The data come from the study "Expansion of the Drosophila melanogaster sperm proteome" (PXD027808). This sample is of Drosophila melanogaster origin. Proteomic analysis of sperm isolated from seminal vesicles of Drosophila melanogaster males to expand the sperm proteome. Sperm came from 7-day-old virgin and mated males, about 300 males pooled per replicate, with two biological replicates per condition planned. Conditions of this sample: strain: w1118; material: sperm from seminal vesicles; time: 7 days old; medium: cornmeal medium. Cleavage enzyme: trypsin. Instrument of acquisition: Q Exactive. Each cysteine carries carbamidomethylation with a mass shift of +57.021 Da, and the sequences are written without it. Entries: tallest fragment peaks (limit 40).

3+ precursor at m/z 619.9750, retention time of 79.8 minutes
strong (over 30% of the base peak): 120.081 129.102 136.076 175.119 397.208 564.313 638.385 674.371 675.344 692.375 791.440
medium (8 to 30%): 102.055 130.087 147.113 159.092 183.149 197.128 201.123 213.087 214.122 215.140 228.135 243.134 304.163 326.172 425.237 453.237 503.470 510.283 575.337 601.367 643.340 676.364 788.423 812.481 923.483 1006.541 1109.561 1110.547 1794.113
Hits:
#1 VNNM[Oxidation]YQTSLVQFLER (prob. 90%)
Chemical formula: C81H128N22O26S
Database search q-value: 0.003
Protein: Male fertility factor kl3 (kl-3, A8Y5B7)
Taxon: Drosophila melanogaster
Precursor neutral mass: 1856.903 Da
Stretches of unproven order: V1-N2, N3-L9, F12-L13
Ion assignments: imm(E) 102.055; imm(F) 120.081; imm(Y) 136.076; y(1)+ 175.119; int(SL) 201.123; b(2)+ 214.122; int(LE-CO) 215.140; int(VQ) 228.135; int(LE) 243.134; y(2)+ 304.163; y(4)+ 564.313; y(5)-H2O+ 674.371; y(5)-NH3+ 675.344; y(5)+ 692.375; y(6)+ 791.440